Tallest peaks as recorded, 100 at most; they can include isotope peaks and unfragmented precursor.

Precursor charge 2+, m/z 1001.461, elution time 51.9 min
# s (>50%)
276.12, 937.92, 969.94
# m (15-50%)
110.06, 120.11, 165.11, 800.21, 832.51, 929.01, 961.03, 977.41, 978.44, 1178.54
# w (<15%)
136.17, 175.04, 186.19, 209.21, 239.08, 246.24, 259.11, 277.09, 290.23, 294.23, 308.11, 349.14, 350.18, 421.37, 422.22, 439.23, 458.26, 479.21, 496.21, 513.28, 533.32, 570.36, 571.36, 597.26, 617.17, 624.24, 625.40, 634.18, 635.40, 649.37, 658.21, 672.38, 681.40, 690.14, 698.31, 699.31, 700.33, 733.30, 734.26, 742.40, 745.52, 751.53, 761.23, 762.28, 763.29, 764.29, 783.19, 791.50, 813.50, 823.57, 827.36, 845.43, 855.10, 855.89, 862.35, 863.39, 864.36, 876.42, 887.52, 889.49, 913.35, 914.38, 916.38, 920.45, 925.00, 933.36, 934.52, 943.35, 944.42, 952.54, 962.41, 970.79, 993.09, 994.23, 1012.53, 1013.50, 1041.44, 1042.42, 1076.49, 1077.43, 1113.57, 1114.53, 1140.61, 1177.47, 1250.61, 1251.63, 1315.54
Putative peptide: FQYGQHTVTLETGM[+15.9949]M[+15.9949]AR (confidence 0.99)
Modifications: oxidation on M14 and oxidation on M15; Elemental formula: C85H132N24O28S2; Calculated monoisotopic mass: 2000.9084 Da; Bonds covered: 12 of 16; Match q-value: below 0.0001; Observed mass: 2000.907 Da; Stretches of unproven order: F1-Q2, T9-L10, G13-M15
Matched peaks: 175.04 [y1] | 246.24 [y2] | 597.26 [y5] | 698.31 [y6] | 827.36 [y7] | 1041.44 [y9] | 1140.61 [y10] | 276.12 [b2] | 439.23 [b3] | 496.21 [b4] | 624.24 [b5] | 761.23 [b6] | 862.35 [b7] | 259.11 [b2-NH3] | 479.21 [b4-NH3] | 845.43 [b7-NH3] | 943.35 [b8-H2O] | 733.30 [a6] | 933.36 [a8] | 110.06 [imm H] | 136.17 [imm Y]

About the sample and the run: The digesting enzyme was trypsin. Measurements were performed with Orbitrap Fusion Lumos as the instrument. Fragment tolerance: 0.5 m/z.